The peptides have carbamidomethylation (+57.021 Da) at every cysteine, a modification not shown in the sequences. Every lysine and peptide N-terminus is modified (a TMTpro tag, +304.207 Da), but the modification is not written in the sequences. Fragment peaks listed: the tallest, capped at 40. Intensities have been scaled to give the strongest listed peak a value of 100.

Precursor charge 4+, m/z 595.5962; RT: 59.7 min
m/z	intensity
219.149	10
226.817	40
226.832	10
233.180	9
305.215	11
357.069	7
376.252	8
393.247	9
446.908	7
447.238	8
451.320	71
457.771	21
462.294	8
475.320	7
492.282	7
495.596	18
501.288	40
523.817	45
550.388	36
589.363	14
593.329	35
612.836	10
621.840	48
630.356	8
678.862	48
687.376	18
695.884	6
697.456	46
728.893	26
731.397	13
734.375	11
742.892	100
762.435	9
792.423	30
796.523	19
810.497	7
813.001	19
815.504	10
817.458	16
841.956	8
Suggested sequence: GREPAVSPSGNQVVFVK
P(correct): 0.99
PTMs: only the fixed ones
Elemental formula: C94[13C]14H177N25[15N]4O30
Error: -0.4 ppm
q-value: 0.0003
Source protein: TolB protein (Bd0632, Q6MQ52)
Location: 425-441
Observed mass: 2378.356 Da
Order taken from the database: G1-V6, P8-S9
Fragment ions:
219.149	10	unknown
226.817	40	unknown
226.832	10	unknown
233.180	9	unknown
305.215	11	intact tag
357.069	7	unknown
376.252	8	unknown
393.247	9	unknown
446.908	7	unknown
447.238	8	unknown
451.320	71	y1
457.771	21	b6^2
462.294	8	unknown
475.320	7	unknown
492.282	7	b7-H2O^2
495.596	18	unknown
501.288	40	b7^2
523.817	45	unknown
550.388	36	y2
589.363	14	unknown
593.329	35	b9^2
612.836	10	b10-H2O^2
621.840	48	b10^2
630.356	8	b3-NH3
678.862	48	b11^2
687.376	18	unknown
695.884	6	unknown
697.456	46	y3
728.893	26	unknown
731.397	13	unknown
734.375	11	b12-NH3^2
742.892	100	b12^2
762.435	9	unknown
792.423	30	b13^2
796.523	19	y4
810.497	7	unknown
813.001	19	unknown
815.504	10	unknown
817.458	16	unknown
841.956	8	b14^2

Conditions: Source organism: Bdellovibrio bacteriovorus HD100. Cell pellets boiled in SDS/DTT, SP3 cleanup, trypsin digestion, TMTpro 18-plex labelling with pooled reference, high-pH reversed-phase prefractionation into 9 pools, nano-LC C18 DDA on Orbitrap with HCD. Conditions of this sample: strain: HD100 and K-12 MG1655; material: cell pellet; genotype: wild type; medium: Ca/HEPES buffer. Protease used: trypsin. The peptides were measured on Orbitrap Fusion Lumos.